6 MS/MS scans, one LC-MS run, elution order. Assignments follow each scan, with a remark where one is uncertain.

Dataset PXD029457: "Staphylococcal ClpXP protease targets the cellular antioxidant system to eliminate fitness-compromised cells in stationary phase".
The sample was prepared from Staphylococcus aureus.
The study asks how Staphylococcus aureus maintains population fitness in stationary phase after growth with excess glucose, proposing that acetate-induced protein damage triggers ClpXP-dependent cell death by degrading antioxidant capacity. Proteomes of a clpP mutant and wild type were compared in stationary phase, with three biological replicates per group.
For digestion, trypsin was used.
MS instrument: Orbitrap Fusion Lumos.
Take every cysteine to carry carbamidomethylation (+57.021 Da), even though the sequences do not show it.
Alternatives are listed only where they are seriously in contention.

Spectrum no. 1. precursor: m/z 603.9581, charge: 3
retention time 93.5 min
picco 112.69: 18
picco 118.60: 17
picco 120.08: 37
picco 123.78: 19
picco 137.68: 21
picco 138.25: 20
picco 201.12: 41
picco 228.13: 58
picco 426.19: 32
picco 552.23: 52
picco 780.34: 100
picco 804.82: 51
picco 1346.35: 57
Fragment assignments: 552.23 y4+, 780.34 y6+ +DI, 426.19 y7++ +A, 228.13 b2+ +LN, 120.08 Imm-F
Candidate peptides:
1. LNIEVFADGADIEEM[+15.9949]K, 90%
PTMs: oxidation on M15; Precursor mass error: +1.2 ppm; Species: Staphylococcus aureus

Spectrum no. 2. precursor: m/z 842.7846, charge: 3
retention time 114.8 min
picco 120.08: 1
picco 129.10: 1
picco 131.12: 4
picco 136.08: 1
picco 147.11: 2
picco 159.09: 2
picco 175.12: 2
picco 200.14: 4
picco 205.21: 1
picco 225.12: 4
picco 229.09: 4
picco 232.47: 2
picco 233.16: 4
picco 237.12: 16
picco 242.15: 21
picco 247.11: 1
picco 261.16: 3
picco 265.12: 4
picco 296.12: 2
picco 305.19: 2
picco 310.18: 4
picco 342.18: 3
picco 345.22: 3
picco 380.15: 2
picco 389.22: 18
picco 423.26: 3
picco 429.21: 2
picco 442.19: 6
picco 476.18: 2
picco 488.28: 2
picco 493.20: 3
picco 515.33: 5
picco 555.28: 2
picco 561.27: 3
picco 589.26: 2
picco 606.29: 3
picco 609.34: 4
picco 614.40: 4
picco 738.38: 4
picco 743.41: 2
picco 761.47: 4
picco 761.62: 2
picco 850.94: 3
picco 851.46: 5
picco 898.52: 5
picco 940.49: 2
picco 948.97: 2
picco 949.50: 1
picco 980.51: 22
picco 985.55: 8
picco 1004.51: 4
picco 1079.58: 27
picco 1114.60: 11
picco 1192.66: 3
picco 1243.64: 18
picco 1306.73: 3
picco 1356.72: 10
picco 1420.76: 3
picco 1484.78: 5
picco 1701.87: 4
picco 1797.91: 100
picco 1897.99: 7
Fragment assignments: 175.12 y1+ +R, 345.22 y3+ +GL, 515.33 y5+ +GI, 614.40 y6+ +V, 761.47 y7+ +F, 898.52 y8+ +H, 985.55 y9+ +S, 1114.60 y10+ +E, 1243.64 y11+ +E, 1356.72 y12+ +L, 1484.78 y13+ +Q, 850.94 y15++ +SE, 1797.91 y16+ +P, 242.15 b2+ +LQ, 389.22 b3+ +F, 1004.51 y18-NH3++, 225.12 b2-NH3+, 233.16 internal FI-CO, 261.16 internal FI, 442.19 internal PSEQ, 120.08 Imm-F
Candidate peptides:
1. LQFIQVPSEQLEESHFVGIGLR, 99%
PTMs: none; Precursor mass error: +1.6 ppm
Likely co-fragmented peptide: TYNNLVELEWIYK (2+, m/z 842.93): 147.11 y1+, 265.12 b2+, 310.18 y2+, 423.26 y3+, 493.20 b4+, 606.29 b5+, 609.34 y4+, 738.38 y5+, 851.46 y6+, 980.51 y7+, 1079.58 y8+, 1192.66 y9+

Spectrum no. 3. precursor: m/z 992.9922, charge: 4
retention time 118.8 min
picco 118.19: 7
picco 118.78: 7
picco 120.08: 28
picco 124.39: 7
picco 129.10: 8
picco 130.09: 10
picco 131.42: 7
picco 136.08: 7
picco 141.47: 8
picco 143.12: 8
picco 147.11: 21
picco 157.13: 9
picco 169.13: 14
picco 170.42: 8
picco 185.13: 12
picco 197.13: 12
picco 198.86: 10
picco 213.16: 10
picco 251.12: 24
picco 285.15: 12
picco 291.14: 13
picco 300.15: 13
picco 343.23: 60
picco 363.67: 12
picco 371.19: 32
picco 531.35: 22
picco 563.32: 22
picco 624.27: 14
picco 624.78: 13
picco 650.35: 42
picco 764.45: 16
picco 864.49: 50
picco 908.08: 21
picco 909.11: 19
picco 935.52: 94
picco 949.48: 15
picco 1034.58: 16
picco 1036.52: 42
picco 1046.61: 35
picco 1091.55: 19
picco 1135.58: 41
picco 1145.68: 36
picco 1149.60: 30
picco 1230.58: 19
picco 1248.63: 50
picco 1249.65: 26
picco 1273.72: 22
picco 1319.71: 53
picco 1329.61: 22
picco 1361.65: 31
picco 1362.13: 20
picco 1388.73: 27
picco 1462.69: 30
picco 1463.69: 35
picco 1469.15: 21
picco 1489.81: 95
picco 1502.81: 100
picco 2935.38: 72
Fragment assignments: 147.11 y1+ +K, 343.23 y3+ +PV, 563.32 y5+ +GY, 650.35 y6+ +S, 864.49 y8+ +TL, 935.52 y9+ +A, 1034.58 y10+ +V, 1149.60 y11+ +D, 1248.63 y23++, 624.27 b11++, 2935.38 b26+, 129.10 y1-H2O+, 130.09 y1-NH3+, 120.08 Imm-F, 136.08 Imm-Y
Candidate peptides:
1. M[+15.9949]FSTGNHPVEMLLPLHHLMEAGFDVDVATLSGYPVK, 45%
2. MFSTGNHPVEM[+15.9949]LLPLHHLMEAGFDVDVATLSGYPVK, 45%
Same sequence; the site is what is uncertain.
Species: Staphylococcus aureus

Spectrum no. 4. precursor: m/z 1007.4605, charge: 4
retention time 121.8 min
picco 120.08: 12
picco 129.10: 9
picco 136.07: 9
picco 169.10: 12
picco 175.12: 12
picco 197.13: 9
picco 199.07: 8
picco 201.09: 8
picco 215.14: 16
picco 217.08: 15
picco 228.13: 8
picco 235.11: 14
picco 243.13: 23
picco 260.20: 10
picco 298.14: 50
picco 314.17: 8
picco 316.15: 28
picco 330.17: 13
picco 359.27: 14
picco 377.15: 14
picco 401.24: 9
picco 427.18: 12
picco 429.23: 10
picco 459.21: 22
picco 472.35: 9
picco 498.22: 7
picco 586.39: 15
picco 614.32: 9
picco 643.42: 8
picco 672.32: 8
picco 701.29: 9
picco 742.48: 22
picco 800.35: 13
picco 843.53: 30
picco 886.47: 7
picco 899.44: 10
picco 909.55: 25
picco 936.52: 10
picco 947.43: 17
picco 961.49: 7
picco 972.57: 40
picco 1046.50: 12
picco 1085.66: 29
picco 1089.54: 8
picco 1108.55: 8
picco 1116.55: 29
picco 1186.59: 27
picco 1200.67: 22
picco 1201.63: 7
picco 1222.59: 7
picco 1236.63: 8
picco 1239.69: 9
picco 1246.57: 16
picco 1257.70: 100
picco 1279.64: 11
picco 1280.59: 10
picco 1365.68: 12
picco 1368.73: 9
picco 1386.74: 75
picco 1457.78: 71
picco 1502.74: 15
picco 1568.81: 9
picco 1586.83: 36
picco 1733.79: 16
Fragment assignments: 175.12 y1+ +R, 643.42 y5+, 1116.55 y9+, 1279.64 y10+ +Y, 701.29 b6+, 800.35 b7+ +V, 947.43 b8+ +F, 1046.50 b9+ +V, 1246.57 b11+ +AE, 120.08 Imm-F, 136.07 Imm-Y
Candidate peptides:
1. DRGDQEVFVAELQEMQETQVDNDAYDDNEIEIIR, 90%
PTMs: none; Precursor mass error: +1.4 ppm; Species: Staphylococcus aureus

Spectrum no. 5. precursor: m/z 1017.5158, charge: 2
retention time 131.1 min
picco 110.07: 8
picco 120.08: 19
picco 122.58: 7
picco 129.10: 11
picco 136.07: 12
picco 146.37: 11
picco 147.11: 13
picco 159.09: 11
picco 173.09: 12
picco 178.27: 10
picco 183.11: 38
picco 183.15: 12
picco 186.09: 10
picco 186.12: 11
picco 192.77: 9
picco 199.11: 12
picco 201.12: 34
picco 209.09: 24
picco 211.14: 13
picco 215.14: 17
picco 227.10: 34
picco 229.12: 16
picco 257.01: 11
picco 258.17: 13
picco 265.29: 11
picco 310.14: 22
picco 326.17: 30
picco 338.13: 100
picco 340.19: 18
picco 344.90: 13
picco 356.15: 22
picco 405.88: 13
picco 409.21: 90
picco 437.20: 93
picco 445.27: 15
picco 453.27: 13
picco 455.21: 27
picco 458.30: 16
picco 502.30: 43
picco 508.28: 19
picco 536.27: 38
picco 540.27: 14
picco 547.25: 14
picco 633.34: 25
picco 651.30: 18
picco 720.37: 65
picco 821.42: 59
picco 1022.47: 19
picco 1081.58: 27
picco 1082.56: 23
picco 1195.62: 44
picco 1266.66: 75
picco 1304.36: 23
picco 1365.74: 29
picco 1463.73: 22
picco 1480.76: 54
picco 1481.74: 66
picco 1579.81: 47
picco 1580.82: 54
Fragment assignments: 147.11 y1+ +K, 445.27 y4+ +ANI, 502.30 y5+ +G, 633.34 y6+ +M, 720.37 y7+ +S, 821.42 y8+ +T, 1081.58 y10+ +FL, 1195.62 y11+ +N, 1266.66 y12+ +A, 1365.74 y13+ +V, 1480.76 y14+ +D, 1579.81 y15+ +V, 227.10 b2+ +EP, 356.15 b3+ +E, 455.21 b4+ +V, 129.10 y1-H2O+, 1463.73 y14-NH3+, 209.09 b2-H2O+, 338.13 b3-H2O+, 437.20 b4-H2O+, 536.27 b5-H2O+, 651.30 b6-H2O+, 199.11 a2+, 186.09 internal AN, 201.12 internal EV-CO, 215.14 internal LT, 229.12 internal EV, 326.17 internal PEV, 540.27 internal PEVVD, 120.08 Imm-F, 1580.82 y15+ 13C
Candidate peptides:
1. EPEVVDVANFLTSMGANIK, 99%
PTMs: none; Precursor mass error: +1.5 ppm; Species: Staphylococcus aureus

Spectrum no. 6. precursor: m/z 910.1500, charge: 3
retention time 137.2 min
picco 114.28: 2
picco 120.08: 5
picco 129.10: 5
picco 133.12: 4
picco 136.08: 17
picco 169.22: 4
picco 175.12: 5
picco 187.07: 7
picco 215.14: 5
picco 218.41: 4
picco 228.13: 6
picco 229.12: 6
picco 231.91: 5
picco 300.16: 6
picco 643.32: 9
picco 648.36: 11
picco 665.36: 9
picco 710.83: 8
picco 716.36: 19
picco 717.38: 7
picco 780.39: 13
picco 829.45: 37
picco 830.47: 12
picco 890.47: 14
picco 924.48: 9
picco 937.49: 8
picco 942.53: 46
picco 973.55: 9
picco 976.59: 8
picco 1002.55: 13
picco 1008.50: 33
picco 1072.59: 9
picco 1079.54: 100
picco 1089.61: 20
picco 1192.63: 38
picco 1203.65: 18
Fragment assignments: 175.12 y1+ +R, 716.36 y6+, 829.45 y7+ +I, 942.53 y8+ +L, 1089.61 y9+ +F, 1203.65 y10+ +N, 665.36 b6+, 780.39 b7+ +D, 1008.50 b9+ +EV, 1079.54 b10+ +A, 1192.63 b11+ +I, 1072.59 y9-NH3+, 228.13 internal LN, 229.12 internal LD, 300.16 internal EVA, 120.08 Imm-F, 136.08 Imm-Y
Candidate peptides:
1. DSIVHLDEVAIYGLNFLIQNDLAR, 90%
PTMs: none; Precursor mass error: +1.8 ppm